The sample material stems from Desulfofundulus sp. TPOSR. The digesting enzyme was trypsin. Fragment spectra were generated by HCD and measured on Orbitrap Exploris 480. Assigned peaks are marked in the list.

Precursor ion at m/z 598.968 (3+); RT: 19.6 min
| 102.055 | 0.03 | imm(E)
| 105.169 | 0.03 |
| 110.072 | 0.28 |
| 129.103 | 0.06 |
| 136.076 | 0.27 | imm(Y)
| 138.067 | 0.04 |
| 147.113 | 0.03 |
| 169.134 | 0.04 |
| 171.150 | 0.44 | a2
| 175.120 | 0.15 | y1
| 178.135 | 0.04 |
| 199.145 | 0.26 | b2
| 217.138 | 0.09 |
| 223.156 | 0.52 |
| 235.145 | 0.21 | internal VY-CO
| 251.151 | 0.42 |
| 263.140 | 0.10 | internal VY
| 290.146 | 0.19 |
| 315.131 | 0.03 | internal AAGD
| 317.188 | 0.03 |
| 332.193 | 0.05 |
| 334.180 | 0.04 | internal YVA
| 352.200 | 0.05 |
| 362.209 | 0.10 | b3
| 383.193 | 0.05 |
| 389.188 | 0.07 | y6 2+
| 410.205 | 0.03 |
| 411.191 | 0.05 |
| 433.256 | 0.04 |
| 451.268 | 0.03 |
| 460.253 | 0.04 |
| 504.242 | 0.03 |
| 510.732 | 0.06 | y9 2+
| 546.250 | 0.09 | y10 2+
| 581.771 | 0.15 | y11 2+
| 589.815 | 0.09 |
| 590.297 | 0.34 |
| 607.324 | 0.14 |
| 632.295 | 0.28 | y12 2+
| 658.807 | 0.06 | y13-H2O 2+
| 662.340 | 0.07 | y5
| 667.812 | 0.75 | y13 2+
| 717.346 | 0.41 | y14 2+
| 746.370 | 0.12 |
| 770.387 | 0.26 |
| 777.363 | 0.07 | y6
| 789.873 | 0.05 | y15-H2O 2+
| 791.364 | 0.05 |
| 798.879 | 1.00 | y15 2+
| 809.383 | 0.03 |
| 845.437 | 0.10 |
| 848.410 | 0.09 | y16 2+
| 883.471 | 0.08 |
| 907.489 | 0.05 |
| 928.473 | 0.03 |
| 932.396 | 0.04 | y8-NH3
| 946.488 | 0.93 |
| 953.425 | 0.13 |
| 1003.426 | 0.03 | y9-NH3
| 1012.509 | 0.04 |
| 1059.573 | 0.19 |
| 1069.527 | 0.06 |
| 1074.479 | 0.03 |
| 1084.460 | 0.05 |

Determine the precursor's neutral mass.
1793.882 Da. Working: subtract the proton mass 1.00728 from the m/z, then multiply by 3.

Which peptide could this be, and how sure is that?
VVYVATAAAGDDEMARR, secure, 99%
Likely interfering peptide: HITVLEVDDR [z=2] - 251.151 (b2) | 290.146 (y2) | 352.200 (b3) | 451.268 (b4) | 504.242 (y4) | 746.370 (y6) | 845.437 (y7) | 907.489 (b8) | 946.488 (y8) | 1059.573 (y9)